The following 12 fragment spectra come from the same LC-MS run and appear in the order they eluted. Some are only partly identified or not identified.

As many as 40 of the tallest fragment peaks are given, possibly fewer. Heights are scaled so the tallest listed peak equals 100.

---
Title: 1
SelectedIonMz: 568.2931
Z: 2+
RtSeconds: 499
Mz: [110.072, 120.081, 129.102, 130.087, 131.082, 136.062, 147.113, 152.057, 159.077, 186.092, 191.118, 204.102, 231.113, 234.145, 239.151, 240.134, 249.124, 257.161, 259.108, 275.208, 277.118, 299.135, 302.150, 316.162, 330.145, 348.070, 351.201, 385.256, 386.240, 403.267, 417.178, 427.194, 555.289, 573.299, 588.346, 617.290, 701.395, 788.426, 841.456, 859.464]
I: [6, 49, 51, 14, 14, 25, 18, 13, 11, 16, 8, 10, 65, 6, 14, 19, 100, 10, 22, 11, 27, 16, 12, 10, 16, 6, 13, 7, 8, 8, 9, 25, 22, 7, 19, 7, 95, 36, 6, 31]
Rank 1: EFASP[+15.9949]GQQKK, 90%
Chemical formula: C49H78N14O17; Mass error: +4.1 ppm; Share of listed intensity explained: 74%
Marked peaks: {"immonium F": 120.08, "y1-H2O": 129.10, "y1-NH3": 130.09, "int(AS-CO)": 131.08, "y1": 147.11, "int(AS)": 159.08, "a2": 249.12, "int(QK)": 257.16, "b2-H2O": 259.11, "y2": 275.21, "b2": 277.12, "int(P[+15.9949]GQ)": 299.14, "b3-H2O": 330.15, "y6++": 351.20, "y3-H2O": 385.26, "y3-NH3": 386.24, "y3": 403.27, "b4-H2O": 417.18, "int(P[+15.9949]GQQ)": 427.19, "int(P[+15.9949]GQQK)": 555.29, "y5": 588.35, "y6": 701.40, "y7": 788.43, "y8-H2O": 841.46, "y8": 859.46}

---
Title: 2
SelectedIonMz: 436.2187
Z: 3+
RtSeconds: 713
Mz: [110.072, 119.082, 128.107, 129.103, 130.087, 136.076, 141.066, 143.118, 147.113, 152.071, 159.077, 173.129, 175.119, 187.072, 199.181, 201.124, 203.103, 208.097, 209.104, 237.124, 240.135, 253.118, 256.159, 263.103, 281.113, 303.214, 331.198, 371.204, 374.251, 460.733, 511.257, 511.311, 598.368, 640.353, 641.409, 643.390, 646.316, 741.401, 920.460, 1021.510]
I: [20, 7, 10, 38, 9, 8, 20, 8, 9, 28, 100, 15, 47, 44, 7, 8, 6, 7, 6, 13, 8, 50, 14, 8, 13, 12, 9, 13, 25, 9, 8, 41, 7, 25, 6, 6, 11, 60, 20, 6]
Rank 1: unidentified

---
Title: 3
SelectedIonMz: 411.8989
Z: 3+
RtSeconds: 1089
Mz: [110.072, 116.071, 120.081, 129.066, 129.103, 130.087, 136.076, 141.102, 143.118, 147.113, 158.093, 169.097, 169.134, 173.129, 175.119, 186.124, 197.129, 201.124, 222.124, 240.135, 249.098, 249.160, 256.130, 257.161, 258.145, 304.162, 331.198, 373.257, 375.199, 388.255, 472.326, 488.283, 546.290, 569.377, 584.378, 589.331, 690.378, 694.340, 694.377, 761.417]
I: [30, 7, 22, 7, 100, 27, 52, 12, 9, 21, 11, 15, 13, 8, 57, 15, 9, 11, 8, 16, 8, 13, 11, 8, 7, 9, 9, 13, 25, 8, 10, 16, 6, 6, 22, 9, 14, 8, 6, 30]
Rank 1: [+57.0215]-LSSKATTLAER, 60%; or LSSK[+57.0215]ATTLAER, 10%; or something else, 30%
Marked peaks for the leading candidate: {"a1": 143.12, "y1-NH3": 158.09, "y1": 175.12, "b2-H2O": 240.14, "b2": 258.15, "y2": 304.16, "y3": 375.20, "y4": 488.28, "y5": 589.33, "y6": 690.38, "y7": 761.42}

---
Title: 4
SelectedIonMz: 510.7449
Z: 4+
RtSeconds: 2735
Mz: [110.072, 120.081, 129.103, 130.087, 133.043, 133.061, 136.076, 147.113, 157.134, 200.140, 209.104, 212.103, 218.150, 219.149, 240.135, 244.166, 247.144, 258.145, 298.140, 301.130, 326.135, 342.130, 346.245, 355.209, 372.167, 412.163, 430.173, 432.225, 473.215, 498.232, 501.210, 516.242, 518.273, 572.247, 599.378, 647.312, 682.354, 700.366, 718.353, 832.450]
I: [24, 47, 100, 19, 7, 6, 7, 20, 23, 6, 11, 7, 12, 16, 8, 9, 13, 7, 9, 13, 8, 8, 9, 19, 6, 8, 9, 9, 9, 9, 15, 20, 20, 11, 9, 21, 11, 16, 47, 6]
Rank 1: VFANPEDC[+57.0215]AGFGKGEN[+0.9840]AKK, 80%; or something else, 20%
Marked peaks: {"immonium F": 120.08, "y1-H2O": 129.10, "y1-NH3": 130.09, "immonium C(cam)": 133.04, "y1": 147.11, "a2": 219.15, "b2": 247.14, "int(PED)": 342.13, "y3": 346.25, "b4": 432.23, "y8": 832.45}

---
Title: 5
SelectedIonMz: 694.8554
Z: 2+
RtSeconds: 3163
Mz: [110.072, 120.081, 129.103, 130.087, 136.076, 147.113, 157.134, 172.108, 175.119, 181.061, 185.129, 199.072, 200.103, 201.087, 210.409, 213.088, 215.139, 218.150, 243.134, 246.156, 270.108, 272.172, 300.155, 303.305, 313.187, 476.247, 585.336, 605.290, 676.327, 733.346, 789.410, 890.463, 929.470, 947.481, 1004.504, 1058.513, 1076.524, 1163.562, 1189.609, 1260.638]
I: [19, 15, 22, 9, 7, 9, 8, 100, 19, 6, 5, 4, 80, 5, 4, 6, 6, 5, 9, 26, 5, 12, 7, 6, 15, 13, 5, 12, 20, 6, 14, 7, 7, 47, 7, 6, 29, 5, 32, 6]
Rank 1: GAALQQTQAPEPR with a sodium ion in place of a proton (+21.982 Da); the site is not settled, 40%; or something else, 60%
Marked peaks: {"int(AL-CO)": 157.13, "a3": 172.11, "y1": 175.12, "int(AL)": 185.13, "b3": 200.10, "y2": 272.17, "b4": 313.19, "y11": 1260.64}

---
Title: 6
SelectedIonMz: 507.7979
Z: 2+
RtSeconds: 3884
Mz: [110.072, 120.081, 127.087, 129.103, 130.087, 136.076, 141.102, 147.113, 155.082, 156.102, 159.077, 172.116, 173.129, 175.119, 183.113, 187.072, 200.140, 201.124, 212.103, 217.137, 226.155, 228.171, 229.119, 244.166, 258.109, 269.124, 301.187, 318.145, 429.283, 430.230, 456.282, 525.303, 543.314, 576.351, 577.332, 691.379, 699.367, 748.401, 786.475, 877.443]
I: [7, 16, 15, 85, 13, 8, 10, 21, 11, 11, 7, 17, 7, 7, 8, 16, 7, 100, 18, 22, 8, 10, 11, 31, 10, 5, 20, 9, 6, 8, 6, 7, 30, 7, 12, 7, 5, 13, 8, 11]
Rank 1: DISDVKIPK, 60%; or something else, 40%
Marked peaks: {"y1-H2O": 129.10, "y1-NH3": 130.09, "y1": 147.11, "a2": 201.12, "y2-H2O": 226.16, "b2": 229.12, "y2": 244.17, "int(SDVK)": 430.23, "int(DVKI)": 456.28, "y7": 786.48}

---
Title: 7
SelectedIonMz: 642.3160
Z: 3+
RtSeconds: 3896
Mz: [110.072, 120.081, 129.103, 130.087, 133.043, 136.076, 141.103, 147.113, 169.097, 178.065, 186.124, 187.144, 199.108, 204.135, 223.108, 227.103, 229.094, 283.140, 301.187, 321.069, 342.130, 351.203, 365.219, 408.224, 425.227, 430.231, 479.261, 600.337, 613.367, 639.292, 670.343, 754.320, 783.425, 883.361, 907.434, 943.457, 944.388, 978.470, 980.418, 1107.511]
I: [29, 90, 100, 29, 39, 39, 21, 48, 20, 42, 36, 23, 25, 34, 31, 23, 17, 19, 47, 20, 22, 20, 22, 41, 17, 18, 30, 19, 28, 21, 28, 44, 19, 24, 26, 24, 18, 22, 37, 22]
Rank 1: [+57.0215]-ITNKVFANPEDC[+57.0215]AGFGK, 65%; or ITNK[+57.0215]VFANPEDC[+57.0215]AGFGK, 10%; or something else, 25%
Marked peaks for the leading candidate: {"immonium F": 120.08, "y1-H2O": 129.10, "y1-NH3": 130.09, "immonium C(cam)": 133.04, "y1": 147.11, "y2-H2O": 186.12, "y2": 204.14, "int(ANP)": 283.14, "int(PED)": 342.13, "y3": 351.20, "y4": 408.22, "y5": 479.26, "b5": 613.37, "y6": 639.29, "y7": 754.32, "y8": 883.36, "y9": 980.42}

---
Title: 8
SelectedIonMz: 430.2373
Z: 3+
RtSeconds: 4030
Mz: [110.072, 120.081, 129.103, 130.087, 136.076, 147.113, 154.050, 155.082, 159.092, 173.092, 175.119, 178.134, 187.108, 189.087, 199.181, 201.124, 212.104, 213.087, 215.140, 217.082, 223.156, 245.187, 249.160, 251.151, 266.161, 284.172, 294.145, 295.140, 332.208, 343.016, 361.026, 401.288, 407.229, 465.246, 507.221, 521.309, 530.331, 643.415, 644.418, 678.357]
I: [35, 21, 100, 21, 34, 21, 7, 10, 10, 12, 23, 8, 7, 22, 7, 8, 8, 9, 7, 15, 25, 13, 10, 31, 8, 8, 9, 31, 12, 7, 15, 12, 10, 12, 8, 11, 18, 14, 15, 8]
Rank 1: HLVDEPQN[-17.0265]LIK, 20%; or HLVDEPQ[-17.0265]NLIK, 15%; or something else, 65%
Marked peaks for the leading candidate: {"immonium H": 110.07, "y1-H2O": 129.10, "y1-NH3": 130.09, "y1": 147.11, "a2": 223.16, "b2": 251.15, "b3-H2O": 332.21, "b4": 465.25}

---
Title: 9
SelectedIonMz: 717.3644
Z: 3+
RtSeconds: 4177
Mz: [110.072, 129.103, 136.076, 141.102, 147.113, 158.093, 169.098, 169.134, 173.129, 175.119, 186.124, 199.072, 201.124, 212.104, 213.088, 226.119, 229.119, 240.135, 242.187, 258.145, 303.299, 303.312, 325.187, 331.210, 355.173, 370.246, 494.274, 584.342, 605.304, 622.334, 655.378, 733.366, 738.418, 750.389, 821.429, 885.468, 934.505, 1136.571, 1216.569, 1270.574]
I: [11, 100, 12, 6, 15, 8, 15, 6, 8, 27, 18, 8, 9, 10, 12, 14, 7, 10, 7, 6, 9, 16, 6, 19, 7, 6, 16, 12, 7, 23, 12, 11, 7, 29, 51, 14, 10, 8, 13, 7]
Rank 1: [+57.0215]-LAKVDATEESDLAQQYGVR, 40%; or LAK[+57.0215]VDATEESDLAQQYGVR, 30%; or something else, 30%
Marked peaks for the leading candidate: {"immonium Y": 136.08, "y1-NH3": 158.09, "y1": 175.12, "int(DL-CO)": 201.12, "int(DL)": 229.12, "y3": 331.21, "b3": 370.25, "y4": 494.27, "b5": 584.34, "y5-NH3": 605.30, "y5": 622.33, "b6": 655.38, "y6-NH3": 733.37, "b7-H2O": 738.42, "y6": 750.39, "y7": 821.43, "b8": 885.47, "y8": 934.51, "y10": 1136.57, "b11": 1216.57}

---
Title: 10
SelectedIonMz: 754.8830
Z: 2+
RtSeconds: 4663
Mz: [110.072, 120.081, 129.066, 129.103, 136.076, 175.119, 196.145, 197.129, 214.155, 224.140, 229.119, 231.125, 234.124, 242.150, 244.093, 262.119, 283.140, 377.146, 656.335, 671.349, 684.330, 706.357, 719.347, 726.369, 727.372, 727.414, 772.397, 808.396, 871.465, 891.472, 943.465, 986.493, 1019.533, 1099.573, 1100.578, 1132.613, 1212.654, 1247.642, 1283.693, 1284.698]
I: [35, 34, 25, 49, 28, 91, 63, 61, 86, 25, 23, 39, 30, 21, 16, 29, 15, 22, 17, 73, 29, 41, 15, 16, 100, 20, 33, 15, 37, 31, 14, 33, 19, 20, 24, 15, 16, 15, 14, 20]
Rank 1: NFDLQK[+57.0215]SEAMLR, 75%; or something else, 25%
Marked peaks: {"immonium F": 120.08, "y1": 175.12, "a2": 234.12, "b2": 262.12, "b3": 377.15, "y6": 706.36, "y7": 891.47, "y8": 1019.53, "y9": 1132.61, "y10": 1247.64}

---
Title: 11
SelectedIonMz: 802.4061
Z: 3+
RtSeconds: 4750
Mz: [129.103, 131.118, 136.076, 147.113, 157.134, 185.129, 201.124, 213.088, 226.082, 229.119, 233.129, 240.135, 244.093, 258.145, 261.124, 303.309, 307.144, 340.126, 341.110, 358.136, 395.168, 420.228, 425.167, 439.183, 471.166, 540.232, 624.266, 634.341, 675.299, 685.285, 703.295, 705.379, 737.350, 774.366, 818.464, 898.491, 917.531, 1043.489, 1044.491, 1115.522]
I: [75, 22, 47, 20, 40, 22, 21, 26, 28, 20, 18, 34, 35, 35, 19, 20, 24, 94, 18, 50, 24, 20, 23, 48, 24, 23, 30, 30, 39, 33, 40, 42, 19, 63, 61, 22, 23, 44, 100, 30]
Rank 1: ALEKVEEVEEDSEVLATEKEK with an M+1 precursor, 90%
Chemical formula: C102H170N24O42; Share of listed intensity explained: 26%
Marked peaks: {"y1-H2O": 129.10, "y1": 147.11, "a2": 157.13, "b2": 185.13, "y2-H2O": 258.15, "y5": 634.34, "y6": 705.38, "y7": 818.46, "b8": 898.49, "y8": 917.53}

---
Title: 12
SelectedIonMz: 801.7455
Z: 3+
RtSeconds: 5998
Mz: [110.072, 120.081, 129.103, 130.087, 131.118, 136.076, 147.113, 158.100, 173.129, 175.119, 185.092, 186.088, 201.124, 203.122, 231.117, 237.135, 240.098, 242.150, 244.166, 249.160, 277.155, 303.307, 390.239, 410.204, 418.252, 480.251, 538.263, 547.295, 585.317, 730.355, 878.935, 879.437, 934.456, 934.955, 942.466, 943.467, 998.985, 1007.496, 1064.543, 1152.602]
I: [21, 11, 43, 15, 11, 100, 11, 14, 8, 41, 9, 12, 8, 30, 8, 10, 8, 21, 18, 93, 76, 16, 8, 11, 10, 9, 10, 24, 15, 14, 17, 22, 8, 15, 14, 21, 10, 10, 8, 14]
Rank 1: LYLQQGQLC[+57.0215]EPLPSLDESRR with an M+1 precursor, 60%; or LYLQQ[+0.9840]GQLC[+57.0215]EPLPSLDESRR, 20%; or LYLQQGQ[+0.9840]LC[+57.0215]EPLPSLDESRR, 5%; or something else, 15%
Marked peaks for the leading candidate: {"immonium Y": 136.08, "int(SL-CO)": 173.13, "y1": 175.12, "int(PS)": 185.09, "int(QG)": 186.09, "int(SL)": 201.12, "int(LQ)": 242.15, "a2": 249.16, "b2": 277.16, "b3": 390.24, "y3": 418.25, "y8++": 480.25, "y4": 547.30, "y10++": 585.32, "y15++": 878.94, "y15++ M+1": 879.44, "y16-NH3++": 934.46, "y16-NH3++ M+1": 934.96, "y8-NH3": 942.47, "y8-NH3 M+1": 943.47, "y10-NH3": 1152.60}

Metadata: The sample was prepared from Mus musculus. Proteomic comparison of isolated lung alveolar type 2 cells from postnatal day 21 mice. Mice carry the surfactant protein C I73T knock-in mutation, with or without AT2-specific Emc3 deletion, and are compared with controls. The aim is to see how Emc3 loss changes the proteome altered by the mutation. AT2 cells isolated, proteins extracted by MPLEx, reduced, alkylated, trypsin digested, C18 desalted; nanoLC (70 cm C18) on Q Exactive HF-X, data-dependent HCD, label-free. Sample conditions: strain: C57BL/6J; material: isolated lung alveolar type 2 cells; genotype: wild type (WT/CreERT). Digestion enzyme: trypsin. Fragmentation: HCD.